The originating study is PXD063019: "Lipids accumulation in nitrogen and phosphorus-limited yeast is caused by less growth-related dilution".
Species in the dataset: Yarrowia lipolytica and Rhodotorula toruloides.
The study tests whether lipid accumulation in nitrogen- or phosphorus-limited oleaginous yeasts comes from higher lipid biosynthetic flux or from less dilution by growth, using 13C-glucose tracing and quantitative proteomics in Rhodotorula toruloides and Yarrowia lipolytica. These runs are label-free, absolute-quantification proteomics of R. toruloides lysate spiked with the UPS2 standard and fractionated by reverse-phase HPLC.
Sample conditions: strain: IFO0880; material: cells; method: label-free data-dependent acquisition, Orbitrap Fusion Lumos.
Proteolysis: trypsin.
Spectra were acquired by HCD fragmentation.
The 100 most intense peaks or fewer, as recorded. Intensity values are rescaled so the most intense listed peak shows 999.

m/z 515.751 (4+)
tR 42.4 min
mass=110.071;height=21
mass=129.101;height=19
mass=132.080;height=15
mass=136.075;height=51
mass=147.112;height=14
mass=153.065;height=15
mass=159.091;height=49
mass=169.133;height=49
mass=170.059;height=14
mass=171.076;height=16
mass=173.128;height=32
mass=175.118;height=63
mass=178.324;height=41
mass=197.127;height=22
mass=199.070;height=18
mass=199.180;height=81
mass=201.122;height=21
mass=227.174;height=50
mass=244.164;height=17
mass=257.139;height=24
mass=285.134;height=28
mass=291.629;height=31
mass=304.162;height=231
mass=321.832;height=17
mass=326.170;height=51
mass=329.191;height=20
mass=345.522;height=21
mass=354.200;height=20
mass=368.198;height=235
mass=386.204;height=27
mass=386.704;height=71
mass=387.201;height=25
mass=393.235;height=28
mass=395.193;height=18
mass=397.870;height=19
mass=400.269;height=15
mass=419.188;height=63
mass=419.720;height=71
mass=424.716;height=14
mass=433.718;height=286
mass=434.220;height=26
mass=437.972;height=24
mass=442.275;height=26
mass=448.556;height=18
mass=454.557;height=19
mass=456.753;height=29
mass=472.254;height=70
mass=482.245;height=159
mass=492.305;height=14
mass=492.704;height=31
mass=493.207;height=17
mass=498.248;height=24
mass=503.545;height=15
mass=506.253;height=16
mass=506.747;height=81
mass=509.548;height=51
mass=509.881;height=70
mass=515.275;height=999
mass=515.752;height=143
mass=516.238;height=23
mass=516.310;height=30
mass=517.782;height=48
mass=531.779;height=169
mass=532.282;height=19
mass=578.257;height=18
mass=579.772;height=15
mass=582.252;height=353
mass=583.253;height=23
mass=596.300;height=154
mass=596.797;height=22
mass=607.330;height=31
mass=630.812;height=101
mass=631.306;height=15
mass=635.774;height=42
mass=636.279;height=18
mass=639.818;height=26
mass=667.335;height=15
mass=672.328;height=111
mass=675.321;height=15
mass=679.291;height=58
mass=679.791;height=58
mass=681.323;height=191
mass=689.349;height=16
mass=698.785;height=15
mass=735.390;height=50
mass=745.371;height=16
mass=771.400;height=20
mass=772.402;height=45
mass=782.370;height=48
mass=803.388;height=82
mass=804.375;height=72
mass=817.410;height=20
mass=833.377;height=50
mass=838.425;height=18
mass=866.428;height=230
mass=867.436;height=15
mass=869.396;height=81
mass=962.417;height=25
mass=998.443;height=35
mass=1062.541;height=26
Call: RVHVDQMPVESTVYDER 99%
Calculated monoisotopic mass: 2058.9793 Da
Share of listed intensity explained: 51%
Matched peaks: 175.118 -> y1 +R; 304.162 -> y2 +E; 419.188 -> y3 +D; 582.252 -> y4 +Y; 291.629 -> y4^2; 681.323 -> y5 +V; 782.370 -> y6 +T; 869.396 -> y7 +S; 998.443 -> y8 +E; 393.235 -> b3 +RVH; 492.305 -> b4 +V; 607.330 -> b5 +D; 735.390 -> b6 +Q; 368.198 -> b6^2; 866.428 -> b7 +M; 433.718 -> b7^2; 482.245 -> b8^2 +P; 321.832 -> b8^3; 1062.541 -> b9 +V; 531.779 -> b9^2; 596.300 -> b10^2 +E; 397.870 -> b10^3; 639.818 -> b11^2 +S; 424.716 -> b7-H2O^2; 630.812 -> b11-H2O^2; 631.306 -> b11-NH3^2; 515.752 -> p^4; 169.133 -> internal PV-CO; 173.128 -> internal TV-CO; 197.127 -> internal PV; 201.122 -> internal TV; 326.170 -> internal PVE; 110.071 -> H immonium; 136.075 -> Y immonium; 434.220 -> b7^2 isotope; 532.282 -> b9^2 isotope; 583.253 -> y4 isotope; 596.797 -> b10^2 isotope; 867.436 -> b7 isotope